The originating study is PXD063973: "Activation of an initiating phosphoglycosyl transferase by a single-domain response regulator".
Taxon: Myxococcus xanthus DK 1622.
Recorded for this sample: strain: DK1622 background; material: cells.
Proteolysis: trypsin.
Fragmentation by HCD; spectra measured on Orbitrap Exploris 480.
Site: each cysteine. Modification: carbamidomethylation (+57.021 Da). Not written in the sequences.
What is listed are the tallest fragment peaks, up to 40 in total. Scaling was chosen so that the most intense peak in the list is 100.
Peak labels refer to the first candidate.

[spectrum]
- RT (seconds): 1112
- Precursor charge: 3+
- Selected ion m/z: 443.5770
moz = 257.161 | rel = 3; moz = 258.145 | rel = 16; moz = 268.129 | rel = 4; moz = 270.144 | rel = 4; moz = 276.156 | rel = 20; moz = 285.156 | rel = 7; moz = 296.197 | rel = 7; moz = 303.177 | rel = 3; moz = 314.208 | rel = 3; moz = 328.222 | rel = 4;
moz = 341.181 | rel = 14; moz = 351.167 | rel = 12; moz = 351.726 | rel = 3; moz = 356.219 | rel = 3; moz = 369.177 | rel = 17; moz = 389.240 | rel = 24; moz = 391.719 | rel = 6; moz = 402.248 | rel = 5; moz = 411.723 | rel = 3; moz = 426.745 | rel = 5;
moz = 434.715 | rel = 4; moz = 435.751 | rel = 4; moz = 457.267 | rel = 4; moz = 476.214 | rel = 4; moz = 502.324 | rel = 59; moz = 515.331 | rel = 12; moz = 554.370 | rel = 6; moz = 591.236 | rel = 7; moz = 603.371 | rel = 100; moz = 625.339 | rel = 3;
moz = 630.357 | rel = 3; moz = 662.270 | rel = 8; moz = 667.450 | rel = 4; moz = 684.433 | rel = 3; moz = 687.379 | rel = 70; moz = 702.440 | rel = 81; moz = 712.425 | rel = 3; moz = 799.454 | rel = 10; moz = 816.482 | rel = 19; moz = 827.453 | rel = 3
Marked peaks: 662.270 (y6), 591.236 (y5), 554.370 (b5), 476.214 (y4), 667.450 (b6)
Possible identities:
1. KLQALLADEDGR (prob. 0.90)
Modified residues: none
Chemical formula: C56H97N17O20
Calculated monoisotopic mass: 1327.7096 Da
Mass error: -0.3 ppm
Explained intensity: 5%
Bond coverage: 4 of 11
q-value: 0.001
Source protein: Type VI secretion system-associated protein (MXAN_4807, Q1D305)
Location: 139-150
Organism: Myxococcus xanthus
Precursor neutral mass: 1327.709 Da
Order not fixed by the main ion series: K1-L5, E9-R12
Likely also present: ANVTLLEK (2+, m/z 444.26): 276.156 (y2), 285.156 (b3), 389.240 (y3), 502.324 (y4), 603.371 (y5), 702.440 (y6), 816.482 (y7)